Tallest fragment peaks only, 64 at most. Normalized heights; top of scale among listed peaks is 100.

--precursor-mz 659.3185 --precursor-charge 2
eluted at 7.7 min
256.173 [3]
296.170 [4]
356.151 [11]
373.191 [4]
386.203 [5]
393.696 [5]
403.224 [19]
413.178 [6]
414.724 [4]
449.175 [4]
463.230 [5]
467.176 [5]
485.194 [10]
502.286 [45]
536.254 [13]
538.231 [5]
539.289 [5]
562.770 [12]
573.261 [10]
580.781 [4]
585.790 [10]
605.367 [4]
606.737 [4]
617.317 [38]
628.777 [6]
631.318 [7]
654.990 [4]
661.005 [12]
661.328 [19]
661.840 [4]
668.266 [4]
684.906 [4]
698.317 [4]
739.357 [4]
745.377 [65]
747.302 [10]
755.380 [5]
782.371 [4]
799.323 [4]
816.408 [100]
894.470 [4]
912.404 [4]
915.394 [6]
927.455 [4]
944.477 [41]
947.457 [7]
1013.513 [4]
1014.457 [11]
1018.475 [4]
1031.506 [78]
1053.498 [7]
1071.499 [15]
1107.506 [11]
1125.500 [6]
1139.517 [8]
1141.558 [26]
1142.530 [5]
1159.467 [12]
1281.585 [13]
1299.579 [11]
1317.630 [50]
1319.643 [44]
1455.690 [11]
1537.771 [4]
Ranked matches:
* ASQSQAQDVRVE (99%)
PTMs: none | Elemental formula: C52H88N18O22 | Monoisotopic mass: 1316.6321 Da | Matched intensity: 66% | Bonds covered: 9 of 11 | From protein: Isocitrate dehydrogenase [NAD] subunit, mitochondrial (Idh3b, Q91VA7) | Position in protein: 34-45 | Species: Mus musculus | Observed mass: 1316.622 Da | Stretches of unproven order: A1-Q3
Ion assignments:
403.22 y3
502.29 y4
617.32 y5
745.38 y6
373.19 y6++
816.41 y7
944.48 y8
1031.51 y9
573.26 b6
915.39 b9
1071.50 b10
536.25 b10++
585.79 b11++
386.20 y3-NH3
927.46 y8-NH3
1014.46 y9-NH3
1141.56 y10-H2O
1142.53 y10-NH3
356.15 b4-H2O
485.19 b5-NH3
799.32 b8-NH3
1053.50 b10-H2O
1317.63 precursor
256.17 internal-VR

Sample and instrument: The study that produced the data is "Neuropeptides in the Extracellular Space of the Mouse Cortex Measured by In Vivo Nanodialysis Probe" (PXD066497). Biological source: Mus musculus. Dialysate: collected in capillaries, C18 ZipTip cleanup. Tissue: three-step extraction (water, acidified acetone, 0.25% formic acid). nanoElute C18 column (75 µm x 150 mm), 0.1% formic acid/acetonitrile gradient, timsTOF Pro, DDA-PASEF or PRM-PASEF. Protease treatment was omitted before the peptides were measured. The instrument in this experiment was timsTOF Pro.